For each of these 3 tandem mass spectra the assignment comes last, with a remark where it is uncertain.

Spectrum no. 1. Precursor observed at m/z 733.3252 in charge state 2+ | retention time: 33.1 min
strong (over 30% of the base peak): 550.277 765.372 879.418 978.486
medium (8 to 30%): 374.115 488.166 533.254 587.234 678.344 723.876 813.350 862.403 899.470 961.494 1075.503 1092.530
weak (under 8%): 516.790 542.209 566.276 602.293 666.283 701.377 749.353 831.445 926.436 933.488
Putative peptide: unknown
Neutral mass: 1464.636 Da

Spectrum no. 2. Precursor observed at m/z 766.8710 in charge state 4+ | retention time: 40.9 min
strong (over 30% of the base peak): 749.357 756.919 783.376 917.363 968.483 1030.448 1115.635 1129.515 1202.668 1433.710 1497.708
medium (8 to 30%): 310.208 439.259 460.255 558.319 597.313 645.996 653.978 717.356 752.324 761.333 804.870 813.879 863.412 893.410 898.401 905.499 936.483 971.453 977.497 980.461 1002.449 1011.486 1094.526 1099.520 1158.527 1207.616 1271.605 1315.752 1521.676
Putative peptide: YAAISQDSGLVPIVEPEIM(+15.99)LDGEHGIDR with an aluminium ion in place of three protons (+23.958 Da) (unlocalised), probability 40%
Neutral mass: 3063.455 Da
Peak assignments:
460.255  y4
597.313  y5
783.376  y7
898.401  y8
1011.486  y9
1158.527  y10
1271.605  y11
1497.708  y13
749.357  y13++
813.879  y14++
863.412  y15++
968.483  y17++
645.996  y17+++
917.363  b9
1030.448  b10
1129.515  b11
1094.526  y10-CH4SO
1207.616  y11-CH4SO
1433.710  y13-CH4SO
717.356  y13-CH4SO++
804.870  y14-H2O++
936.483  y17-CH4SO++
1002.449  a10
439.259  internal PIVE

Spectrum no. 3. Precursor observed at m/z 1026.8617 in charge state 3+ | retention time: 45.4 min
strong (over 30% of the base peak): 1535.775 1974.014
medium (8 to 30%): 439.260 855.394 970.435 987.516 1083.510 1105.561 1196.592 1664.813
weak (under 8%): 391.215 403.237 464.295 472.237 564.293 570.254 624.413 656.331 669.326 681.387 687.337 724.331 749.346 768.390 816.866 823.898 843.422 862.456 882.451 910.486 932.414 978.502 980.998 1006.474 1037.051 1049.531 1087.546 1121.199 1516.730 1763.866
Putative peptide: no confident match
Neutral mass: 3077.563 Da

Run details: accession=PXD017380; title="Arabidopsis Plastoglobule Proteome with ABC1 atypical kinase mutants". Species: Arabidopsis thaliana. Sample conditions: strain: Col-0; time: 2.5 weeks growth; medium: soil, 16 hour photoperiod. Enzyme: trypsin. The instrument used was Q Exactive.